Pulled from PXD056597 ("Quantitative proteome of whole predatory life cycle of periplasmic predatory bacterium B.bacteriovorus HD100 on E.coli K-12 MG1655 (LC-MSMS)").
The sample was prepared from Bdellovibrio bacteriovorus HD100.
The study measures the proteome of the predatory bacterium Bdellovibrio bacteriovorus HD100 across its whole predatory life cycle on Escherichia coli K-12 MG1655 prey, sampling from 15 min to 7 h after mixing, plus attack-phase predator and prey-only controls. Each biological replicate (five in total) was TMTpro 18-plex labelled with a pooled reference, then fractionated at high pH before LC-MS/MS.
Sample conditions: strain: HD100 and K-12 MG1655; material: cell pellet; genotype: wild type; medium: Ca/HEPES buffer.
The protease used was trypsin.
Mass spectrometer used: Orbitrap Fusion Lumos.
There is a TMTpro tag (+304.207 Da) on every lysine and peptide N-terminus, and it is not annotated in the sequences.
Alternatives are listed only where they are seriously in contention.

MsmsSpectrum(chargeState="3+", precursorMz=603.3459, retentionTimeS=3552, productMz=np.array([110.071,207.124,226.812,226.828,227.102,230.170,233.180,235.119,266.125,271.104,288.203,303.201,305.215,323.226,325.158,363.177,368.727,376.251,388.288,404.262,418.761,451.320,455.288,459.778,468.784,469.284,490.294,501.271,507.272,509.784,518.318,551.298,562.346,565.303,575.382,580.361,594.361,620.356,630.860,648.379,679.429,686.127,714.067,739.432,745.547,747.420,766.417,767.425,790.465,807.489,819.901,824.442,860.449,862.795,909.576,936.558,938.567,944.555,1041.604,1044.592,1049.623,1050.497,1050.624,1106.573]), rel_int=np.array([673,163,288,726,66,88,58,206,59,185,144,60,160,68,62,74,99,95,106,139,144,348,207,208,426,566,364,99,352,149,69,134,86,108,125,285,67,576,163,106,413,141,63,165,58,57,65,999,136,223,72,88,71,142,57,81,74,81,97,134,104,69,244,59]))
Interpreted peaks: y1 = 451.320, y2 = 580.361, y3 = 679.429, y4 = 807.489, y5 = 944.555, y6 = 1041.604, b2 = 507.272, b3 = 620.356, b4 = 767.425, b6++ = 501.271, b7++ = 565.303, y2-H2O = 562.346, y4-NH3 = 790.465, a4 = 739.432, internal PHQ = 363.177, Imm-H = 110.071, intact tag = 305.215
Possible identities:
1. SDLFPHQVEK [almost certain]
Modified residues: only the fixed ones
Mass error: +1.8 ppm
Intensity explained: 41%
Bond coverage: 8 of 9
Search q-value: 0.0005
From protein: SM-20-related protein (Bd2541, Q6MK70)
Species: Bdellovibrio bacteriovorus
Neutral mass: 1807.016 Da
Residues the ladder does not order: S1-D2